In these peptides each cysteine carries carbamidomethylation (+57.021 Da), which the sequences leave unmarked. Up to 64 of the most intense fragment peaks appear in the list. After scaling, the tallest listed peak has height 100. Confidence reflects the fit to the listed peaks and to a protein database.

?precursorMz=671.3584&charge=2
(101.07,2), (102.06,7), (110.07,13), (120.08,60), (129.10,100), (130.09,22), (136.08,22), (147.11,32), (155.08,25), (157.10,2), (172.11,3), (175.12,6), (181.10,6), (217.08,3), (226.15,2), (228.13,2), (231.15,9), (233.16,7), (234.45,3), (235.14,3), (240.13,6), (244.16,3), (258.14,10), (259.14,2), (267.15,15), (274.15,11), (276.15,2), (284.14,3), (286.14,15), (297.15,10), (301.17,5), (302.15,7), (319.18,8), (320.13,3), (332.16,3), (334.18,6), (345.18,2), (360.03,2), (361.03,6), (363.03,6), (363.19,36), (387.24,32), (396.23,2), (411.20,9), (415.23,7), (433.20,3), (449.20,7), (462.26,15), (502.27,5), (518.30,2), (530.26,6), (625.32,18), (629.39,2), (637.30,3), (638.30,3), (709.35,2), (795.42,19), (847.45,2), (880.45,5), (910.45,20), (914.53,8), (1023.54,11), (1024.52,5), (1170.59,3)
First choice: [+43.0058]-KFLDGIYVSEK
Posterior probability: 99%
Modifications: carbamylation on the N-terminus; Elemental formula: C62H96N14O19; Bond coverage: 9 of 10; Order not shown by the fragments: G5-I6
Marked peaks: 102.06 immonium E, 120.08 immonium F, 129.10 y1-H2O, 130.09 y1-NH3, 136.08 immonium Y, 147.11 y1, 172.11 b1, 217.08 internal SE, 258.14 y2-H2O, 276.15 y2, 286.14 internal LDG, 301.17 b2-H2O, 302.15 b2-NH3, 319.18 b2, 334.18 internal GIY, 345.18 y3-H2O, 363.19 y3, 415.23 b3-NH3, 449.20 internal DGIY, 462.26 y4, 530.26 b4-NH3, 625.32 y5, 795.42 y7, 880.45 b7, 910.45 y8, 1023.54 y9

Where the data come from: This sample is of Homo sapiens origin. Recorded for this sample: material: lung tissue; clinical group: adjacent non-tumor lung; method: label-free LC-MS/MS, Q Exactive, basic reversed-phase fractionation; fraction: bRPLC fraction 06. Proteolysis: trypsin. Fragmentation mode: HCD.